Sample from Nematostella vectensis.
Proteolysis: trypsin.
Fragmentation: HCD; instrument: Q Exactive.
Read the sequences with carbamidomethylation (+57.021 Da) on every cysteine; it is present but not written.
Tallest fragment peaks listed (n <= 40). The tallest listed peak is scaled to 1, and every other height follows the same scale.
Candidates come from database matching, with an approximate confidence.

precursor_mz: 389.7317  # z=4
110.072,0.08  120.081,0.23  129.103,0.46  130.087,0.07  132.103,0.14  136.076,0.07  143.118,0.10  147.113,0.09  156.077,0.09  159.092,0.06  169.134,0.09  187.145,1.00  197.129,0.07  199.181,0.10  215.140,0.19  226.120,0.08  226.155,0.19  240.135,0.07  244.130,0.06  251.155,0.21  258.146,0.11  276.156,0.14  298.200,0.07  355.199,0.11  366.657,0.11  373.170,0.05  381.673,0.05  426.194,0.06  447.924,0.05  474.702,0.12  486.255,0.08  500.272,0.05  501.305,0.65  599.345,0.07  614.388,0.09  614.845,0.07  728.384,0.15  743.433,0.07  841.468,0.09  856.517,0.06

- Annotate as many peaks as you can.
  129.103: y1-H2O
130.087: y1-NH3
147.113: y1
187.145: a2
197.129: b2-H2O
215.140: b2
226.155: internal PK
244.130: internal DK
251.155: y4 2+
258.146: y2-H2O
276.156: y2
355.199: internal PKE
447.924: y11 3+
486.255: internal LDKE
500.272: internal KEIE
501.305: y4
614.388: y5
614.845: y10 2+
743.433: y6
856.517: y7

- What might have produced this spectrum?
    TLLDKEIEIPKEK (0.99)

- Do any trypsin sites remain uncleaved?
  2 altogether: after K5 and K11.

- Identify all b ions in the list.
  b2.